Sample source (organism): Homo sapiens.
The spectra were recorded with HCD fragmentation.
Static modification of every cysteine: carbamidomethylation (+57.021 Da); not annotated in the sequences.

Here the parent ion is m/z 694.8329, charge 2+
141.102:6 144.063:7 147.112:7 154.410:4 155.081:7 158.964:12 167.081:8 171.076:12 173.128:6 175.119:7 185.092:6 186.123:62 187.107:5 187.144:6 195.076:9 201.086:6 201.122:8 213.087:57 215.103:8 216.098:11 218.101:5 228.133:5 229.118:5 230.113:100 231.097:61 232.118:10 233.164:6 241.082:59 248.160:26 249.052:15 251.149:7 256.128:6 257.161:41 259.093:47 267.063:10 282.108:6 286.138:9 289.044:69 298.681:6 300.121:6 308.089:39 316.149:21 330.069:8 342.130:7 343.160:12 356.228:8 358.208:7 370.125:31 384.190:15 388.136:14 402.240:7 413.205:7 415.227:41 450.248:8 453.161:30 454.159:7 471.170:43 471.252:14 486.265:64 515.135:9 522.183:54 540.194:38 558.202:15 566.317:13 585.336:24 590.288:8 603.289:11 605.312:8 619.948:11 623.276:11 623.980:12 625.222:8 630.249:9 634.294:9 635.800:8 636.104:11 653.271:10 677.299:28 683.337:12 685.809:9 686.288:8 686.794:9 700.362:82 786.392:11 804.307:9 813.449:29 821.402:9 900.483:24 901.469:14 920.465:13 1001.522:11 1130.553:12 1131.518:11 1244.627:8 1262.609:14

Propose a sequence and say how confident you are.
1) EEETSIDVAGKPN (near certain)

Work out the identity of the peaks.
int SI-CO 173.128 | int GK 186.123 | int DV-CO 187.107 | int SI 201.122 | y2-NH3 213.087 | int DV 215.103 | int VAG 228.133 | int ID 229.118 | y2 230.113 | a2 231.097 | b2-H2O 241.082 | int AGK 257.161 | b2 259.093 | int DVA 286.138 | int SID 316.149 | int DVAG 343.160 | int VAGK 356.228 | y3 358.208 | b3-H2O 370.125 | b3 388.136 | y4 415.227 | b4-H2O 471.170 | y5 486.265 | b5-H2O 558.202 | y6 585.336 | y7-NH3 683.337 | y7 700.362 | y8 813.449 | y9 900.483 | y10 1001.522 | y11 1130.553

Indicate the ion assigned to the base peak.
m/z: 230.113 | Ion: y2 | Description: the last 2 residues (PN), charge 1+